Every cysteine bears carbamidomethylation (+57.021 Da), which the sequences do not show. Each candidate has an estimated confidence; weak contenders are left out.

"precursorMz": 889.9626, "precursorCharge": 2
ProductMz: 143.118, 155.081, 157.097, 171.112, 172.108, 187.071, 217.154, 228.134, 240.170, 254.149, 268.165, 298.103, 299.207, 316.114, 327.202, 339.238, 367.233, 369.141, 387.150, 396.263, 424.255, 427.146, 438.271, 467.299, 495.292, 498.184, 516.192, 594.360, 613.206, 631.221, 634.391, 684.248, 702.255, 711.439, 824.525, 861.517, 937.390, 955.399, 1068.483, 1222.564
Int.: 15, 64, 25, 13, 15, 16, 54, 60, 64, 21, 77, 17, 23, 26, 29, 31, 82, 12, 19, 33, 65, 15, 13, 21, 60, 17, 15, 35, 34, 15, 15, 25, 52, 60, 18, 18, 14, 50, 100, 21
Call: EGEEADAPGVIPGIVGAVV
Confidence: secure
Lower-ranked matches: none close
Molecular formula: C78H127N19O28 | Mass error: +0.5 ppm | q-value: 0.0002 | Protein: CD99 antigen (CD99, P14209) | Location: 117-135 | Protein's organism: Homo sapiens | Neutral mass: 1777.911 Da
Marked peaks: 143.118: internal GI-CO, 155.081: internal PG, 157.097: internal GV, 171.112: internal GI, 187.071: b2, 217.154: y2, 228.134: internal VGA, 254.149: internal PGV, 268.165: internal IPG, 298.103: b3-H2O, 316.114: b3, 327.202: y4-H2O, 367.233: internal PGVI, 387.150: internal GEEA, 424.255: internal PGIVG, 427.146: b4-H2O, 495.292: internal PGIVGA, 498.184: b5-H2O, 516.192: b5, 613.206: b6-H2O, 631.221: b6, 684.248: b7-H2O, 702.255: b7, 711.439: y8, 824.525: y9, 937.390: b10-H2O, 955.399: b10, 1068.483: b11, 1222.564: b13

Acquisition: This one is from Homo sapiens. Label-free proteomics of cerebrospinal fluid from children with bacterial meningitis, viral meningitis and non-infected hospital controls. The aim is to find proteins that distinguish bacterial meningitis from the other groups as diagnostic biomarkers. Sample details: material: cerebrospinal fluid. Enzyme: trypsin. Acquisition was done on Q Exactive. Peaks come from MaxQuant's processed lists, in which most multiply charged fragments are given as 1+.